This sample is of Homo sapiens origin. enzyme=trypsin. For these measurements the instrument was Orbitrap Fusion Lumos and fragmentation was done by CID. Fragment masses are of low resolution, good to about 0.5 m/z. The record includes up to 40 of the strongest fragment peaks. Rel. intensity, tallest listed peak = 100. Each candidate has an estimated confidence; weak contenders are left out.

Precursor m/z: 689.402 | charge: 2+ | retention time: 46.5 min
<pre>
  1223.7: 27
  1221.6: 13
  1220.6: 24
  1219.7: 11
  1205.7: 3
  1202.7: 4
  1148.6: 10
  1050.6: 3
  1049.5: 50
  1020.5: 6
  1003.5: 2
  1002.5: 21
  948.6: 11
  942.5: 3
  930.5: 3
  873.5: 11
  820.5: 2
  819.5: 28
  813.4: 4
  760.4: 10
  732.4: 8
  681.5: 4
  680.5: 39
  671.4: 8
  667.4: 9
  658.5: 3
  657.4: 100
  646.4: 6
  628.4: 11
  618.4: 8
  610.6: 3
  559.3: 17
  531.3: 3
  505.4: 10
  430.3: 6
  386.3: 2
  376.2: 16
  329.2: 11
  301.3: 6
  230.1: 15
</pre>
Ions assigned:
376.2	y1 +K[TMT6plex]
505.4	y2 +E
618.4	y3 +L
732.4	y4 +N
819.5	y5 +S
948.6	y6 +E
1049.5	y7 +T
329.2	b1 +[TMT6plex]-V
430.3	b2 +T
559.3	b3 +E
646.4	b4 +S
760.4	b5 +N
873.5	b6 +L
1002.5	b7 +E
930.5	y6-18
628.4	b4-18
301.3	a1
531.3	a3
680.5	p-18^2
820.5	y5 13C
1003.5	b7 13C
1050.6	y7 13C
First choice: [TMT6plex]-VTESNLEK[TMT6plex]
Assignment confidence: very strong, 99%
Mods: a TMT 6/10/11-plex tag on the N-terminus and a TMT 6/10/11-plex tag on K8
Intensity explained: 53%
Backbone bonds with an ion: 7 of 7
Protein match: Telomere-associated protein RIF1 (RIF1, Q5UIP0)
Taxon: Homo sapiens
Stretches of unproven order: none